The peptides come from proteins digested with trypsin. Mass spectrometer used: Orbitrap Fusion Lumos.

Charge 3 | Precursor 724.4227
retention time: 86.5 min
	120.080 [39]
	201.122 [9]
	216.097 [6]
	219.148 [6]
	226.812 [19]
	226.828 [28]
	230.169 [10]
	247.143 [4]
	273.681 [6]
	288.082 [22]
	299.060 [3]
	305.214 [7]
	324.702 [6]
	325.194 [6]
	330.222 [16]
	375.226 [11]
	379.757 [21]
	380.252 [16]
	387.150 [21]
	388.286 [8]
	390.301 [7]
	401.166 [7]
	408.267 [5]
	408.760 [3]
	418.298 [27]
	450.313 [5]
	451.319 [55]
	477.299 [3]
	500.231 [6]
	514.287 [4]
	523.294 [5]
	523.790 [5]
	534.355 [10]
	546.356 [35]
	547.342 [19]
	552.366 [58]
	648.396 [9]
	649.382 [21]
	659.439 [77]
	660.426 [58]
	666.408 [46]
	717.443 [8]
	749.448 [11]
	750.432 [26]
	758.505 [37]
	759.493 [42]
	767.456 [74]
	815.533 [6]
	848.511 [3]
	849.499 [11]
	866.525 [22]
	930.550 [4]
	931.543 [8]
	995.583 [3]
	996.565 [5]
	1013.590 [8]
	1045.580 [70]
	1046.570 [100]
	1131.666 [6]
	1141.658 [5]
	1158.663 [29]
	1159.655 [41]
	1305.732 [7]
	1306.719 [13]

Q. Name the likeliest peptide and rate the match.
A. [TMTpro]-IQLVGDDLFVTNTK[TMTpro]
Match probability: 99%

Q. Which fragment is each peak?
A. y1 (451.319); y2 (552.366); y3 (666.408); y4 (767.456); y5 (866.525); y6 (1013.590); b1 (418.298); b2 (546.356); b3 (659.439); b4 (758.505); b5 (815.533); b6 (930.550); b7 (1045.580); b8 (1158.663); b9 (1305.732); y2-H2O (534.355); y3-H2O (648.396); y3-NH3 (649.382); y3-H2O++ (324.702); y3-NH3++ (325.194); y4-H2O (749.448); y4-NH3 (750.432); y4-H2O++ (375.226); y5-H2O (848.511); y5-NH3 (849.499); y6-H2O (995.583); y6-NH3 (996.565); a1 (390.301); int VT (201.122); int TN (216.097); int FV-CO (219.148); int FV (247.143); int GDD (288.082); int VGDD (387.150); int GDDL (401.166); immonium F (120.080); tag ion (305.214)

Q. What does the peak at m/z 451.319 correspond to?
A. The m/z 451.319 peak is y1, meaning the last residue (K), charge 1+.

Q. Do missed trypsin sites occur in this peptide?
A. The peptide contains none.